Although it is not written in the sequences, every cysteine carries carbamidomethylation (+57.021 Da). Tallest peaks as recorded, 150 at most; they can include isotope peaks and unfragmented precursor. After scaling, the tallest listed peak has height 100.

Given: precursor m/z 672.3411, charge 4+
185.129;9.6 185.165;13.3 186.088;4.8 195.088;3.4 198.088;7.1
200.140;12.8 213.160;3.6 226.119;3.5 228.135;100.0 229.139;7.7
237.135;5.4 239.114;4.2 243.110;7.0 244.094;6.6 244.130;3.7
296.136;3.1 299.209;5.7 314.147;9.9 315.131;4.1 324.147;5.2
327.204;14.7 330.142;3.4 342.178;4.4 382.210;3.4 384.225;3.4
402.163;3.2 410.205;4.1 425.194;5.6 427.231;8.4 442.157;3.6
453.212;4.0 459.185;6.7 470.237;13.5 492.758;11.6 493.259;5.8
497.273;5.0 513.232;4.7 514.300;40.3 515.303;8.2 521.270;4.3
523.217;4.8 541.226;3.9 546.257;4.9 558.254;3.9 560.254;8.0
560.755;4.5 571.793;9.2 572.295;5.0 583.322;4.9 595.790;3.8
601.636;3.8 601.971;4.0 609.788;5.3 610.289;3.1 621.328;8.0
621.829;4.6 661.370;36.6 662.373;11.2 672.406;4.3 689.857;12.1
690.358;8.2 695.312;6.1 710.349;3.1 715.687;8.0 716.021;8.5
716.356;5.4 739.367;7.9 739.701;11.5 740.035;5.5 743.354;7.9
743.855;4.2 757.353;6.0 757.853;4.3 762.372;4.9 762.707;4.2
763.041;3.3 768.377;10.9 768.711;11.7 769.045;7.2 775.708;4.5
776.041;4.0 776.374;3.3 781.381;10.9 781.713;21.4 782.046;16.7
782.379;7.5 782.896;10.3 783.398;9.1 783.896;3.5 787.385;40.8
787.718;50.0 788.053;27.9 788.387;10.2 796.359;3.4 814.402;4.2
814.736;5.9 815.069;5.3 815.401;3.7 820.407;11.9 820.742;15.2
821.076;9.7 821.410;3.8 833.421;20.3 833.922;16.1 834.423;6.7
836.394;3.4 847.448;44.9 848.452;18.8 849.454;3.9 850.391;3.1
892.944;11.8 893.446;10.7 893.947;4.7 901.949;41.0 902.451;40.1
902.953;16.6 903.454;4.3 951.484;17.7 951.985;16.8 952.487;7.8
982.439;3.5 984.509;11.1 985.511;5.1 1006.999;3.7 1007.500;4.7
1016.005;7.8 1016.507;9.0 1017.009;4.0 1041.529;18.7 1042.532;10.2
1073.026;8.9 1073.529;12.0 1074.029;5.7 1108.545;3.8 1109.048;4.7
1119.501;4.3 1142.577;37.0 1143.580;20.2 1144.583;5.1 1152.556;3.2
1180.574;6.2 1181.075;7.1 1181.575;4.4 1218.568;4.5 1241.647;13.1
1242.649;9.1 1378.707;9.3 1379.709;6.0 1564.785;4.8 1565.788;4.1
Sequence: (+43.01)-ALVGSANEVHTWHVTGHWFPLER (75%)
Annotated peaks: 185.165: internal-LV-28, 186.088: internal-AN, 195.088: internal-GH, 200.140: a2, 213.160: internal-LV, 226.119: internal-VGS-18, 228.135: b2, 229.139: b2 isotope, 237.135: internal-VH, 239.114: internal-HT, 244.094: internal-NE, 244.130: internal-VGS, 296.136: internal-TGH, 299.209: a3, 315.131: internal-ANE, 324.147: internal-WH, 327.204: b3, 330.142: internal-GSAN, 384.225: b4, 402.163: internal-SANE, 425.194: internal-HTW, 492.758: y7^2, 493.259: y7^2 isotope, 497.273: y4-17, 514.300: y4, 515.303: y4 isotope, 521.270: y8^2, 571.793: y9^2, 572.295: y9^2 isotope, 601.636: y14^3, 601.971: y14^3 isotope, 621.328: y10^2, 621.829: y10^2 isotope, 661.370: y5, 662.373: y5 isotope, 689.857: y11^2, 690.358: y11^2 isotope, 715.687: y17^3, 716.021: y17^3 isotope, 716.356: y17^3 2nd isotope, 739.367: y18^3, 739.701: y18^3 isotope, 740.035: y18^3 2nd isotope, 768.377: y19^3, 768.711: y19^3 isotope, 769.045: y19^3 2nd isotope, 782.896: y12^2, 783.398: y12^2 isotope, 783.896: y12^2 2nd isotope, 787.385: y20^3, 787.718: y20^3 isotope, 788.053: y20^3 2nd isotope, 788.387: y20^3 3rd isotope, 814.402: b15-18^2, 820.407: y21^3, 820.742: y21^3 isotope, 821.076: y21^3 2nd isotope, 821.410: y21^3 3rd isotope, 833.421: y13^2, 833.922: y13^2 isotope, 834.423: y13^2 2nd isotope, 847.448: y6, 848.452: y6 isotope, 849.454: y6 2nd isotope, 892.944: y14-18^2, 893.446: y14-18^2 isotope, 893.947: y14-18^2 2nd isotope, 901.949: y14^2, 902.451: y14^2 isotope, 902.953: y14^2 2nd isotope, 903.454: y14^2 3rd isotope, 951.484: y15^2, 951.985: y15^2 isotope, 952.487: y15^2 2nd isotope, 984.509: y7, 985.511: y7 isotope, 1006.999: y16-18^2, 1007.500: y16-18^2 isotope, 1016.005: y16^2, 1016.507: y16^2 isotope, 1017.009: y16^2 2nd isotope, 1041.529: y8, 1042.532: y8 isotope, 1073.026: y17^2, 1073.529: y17^2 isotope, 1074.029: y17^2 2nd isotope, 1108.545: y18^2, 1109.048: y18^2 isotope, 1142.577: y9, 1143.580: y9 isotope, 1144.583: y9 2nd isotope, 1180.574: y20^2, 1181.075: y20^2 isotope, 1181.575: y20^2 2nd isotope, 1241.647: y10, 1242.649: y10 isotope, 1378.707: y11, 1379.709: y11 isotope, 1564.785: y12, 1565.788: y12 isotope

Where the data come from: The sample analysed here came from Candidatus Nitrospira inopinata. Digestion enzyme: trypsin. Fragmentation was carried out by HCD, with Q Exactive HF as the instrument.